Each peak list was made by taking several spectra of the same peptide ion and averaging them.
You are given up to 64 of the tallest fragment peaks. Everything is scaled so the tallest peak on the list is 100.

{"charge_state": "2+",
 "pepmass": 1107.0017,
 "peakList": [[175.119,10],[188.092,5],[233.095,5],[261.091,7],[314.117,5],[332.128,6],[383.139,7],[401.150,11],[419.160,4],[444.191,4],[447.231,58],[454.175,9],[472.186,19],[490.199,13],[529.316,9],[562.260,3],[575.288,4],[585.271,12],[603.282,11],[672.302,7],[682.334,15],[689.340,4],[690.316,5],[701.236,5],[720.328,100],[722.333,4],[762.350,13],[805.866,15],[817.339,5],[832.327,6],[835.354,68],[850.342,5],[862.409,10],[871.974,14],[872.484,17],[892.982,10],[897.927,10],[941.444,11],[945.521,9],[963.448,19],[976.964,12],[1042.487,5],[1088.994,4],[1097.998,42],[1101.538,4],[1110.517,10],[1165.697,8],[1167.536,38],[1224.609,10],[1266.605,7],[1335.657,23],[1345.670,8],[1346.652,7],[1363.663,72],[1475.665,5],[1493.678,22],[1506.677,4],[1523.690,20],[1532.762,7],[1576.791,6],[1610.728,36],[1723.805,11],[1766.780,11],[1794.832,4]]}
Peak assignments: 175.119 is y1 | 233.095 is a2 | 261.091 is b2 | 314.117 is b3-H2O | 332.128 is b3 | 401.150 is b4-H2O | 419.160 is b4 | 444.191 is SC(cam)PV internal | 447.231 is y4 | 472.186 is b5-H2O | 490.199 is b5 | 529.316 is PVGFK internal | 562.260 is y5 | 575.288 is a6 | 585.271 is b6-H2O | 603.282 is b6 | 672.302 is b7-H2O | 682.334 is y13^2 | 690.316 is b7 | 720.328 is y7 | 762.350 is y14^2 | 805.866 is y15^2 | 817.339 is y8-H2O | 832.327 is b8-H2O | 835.354 is y8 | 850.342 is b8 | 862.409 is y16^2 | 897.927 is y17^2 | 941.444 is y18^2 | 963.448 is y9 | 976.964 is y19^2 | 1042.487 is y20^2 | 1097.998 is precursor-H2O^2 | 1110.517 is y10 | 1167.536 is y11 | 1266.605 is y12 | 1363.663 is y13 | 1475.665 is b14-H2O | 1493.678 is b14 | 1506.677 is y14-NH3 | 1523.690 is y14 | 1610.728 is y15 | 1723.805 is y16 | 1766.780 is b17 | 1794.832 is y17
Best match: EMASALSC(cam)PVGFKN(deam)GTDGNTR (confidence 99%)
Chemical formula: C90H145N27O34S2 | Monoisotopic mass: 2211.9889 Da | Cleavages seen: 17 of 20

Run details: Derived from Escherichia coli. The fragments were produced by HCD.